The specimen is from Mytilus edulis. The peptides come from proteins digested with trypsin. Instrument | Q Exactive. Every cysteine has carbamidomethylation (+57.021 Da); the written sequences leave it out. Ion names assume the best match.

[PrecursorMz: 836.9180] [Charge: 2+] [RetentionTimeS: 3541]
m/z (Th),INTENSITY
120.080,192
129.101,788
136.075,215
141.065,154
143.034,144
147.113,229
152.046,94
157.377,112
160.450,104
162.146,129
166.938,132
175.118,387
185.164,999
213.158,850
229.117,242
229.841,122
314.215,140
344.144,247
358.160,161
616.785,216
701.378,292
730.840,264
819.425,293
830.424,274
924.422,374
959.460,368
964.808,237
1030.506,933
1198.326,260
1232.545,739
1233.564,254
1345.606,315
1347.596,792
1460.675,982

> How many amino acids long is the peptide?
Peptide length = 15 residues.

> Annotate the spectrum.
y1	175.118
y6	701.378
y7	830.424
y8	959.460
y9	1030.506
y11	1232.545
y11++	616.785
y12	1347.596
y13	1460.675
y13++	730.840
b2	213.158
b12	1233.564
a2	185.164
LD internal	229.117
imm. F	120.080

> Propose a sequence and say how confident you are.
LVLDSDAEEFGGHKR
Estimated probability: 99%

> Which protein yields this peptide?
1,4-alpha-glucan branching enzyme (MEDL_23370, A0A8S3RKR2), residues 637 to 651.

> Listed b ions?
b2 and b12.

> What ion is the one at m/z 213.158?
m/z 213.158 represents b2, namely the first 2 residues (LV), charge 1+.

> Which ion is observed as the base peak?
m/z 185.164 = a2; the first 2 residues (LV), charge 1+, minus CO.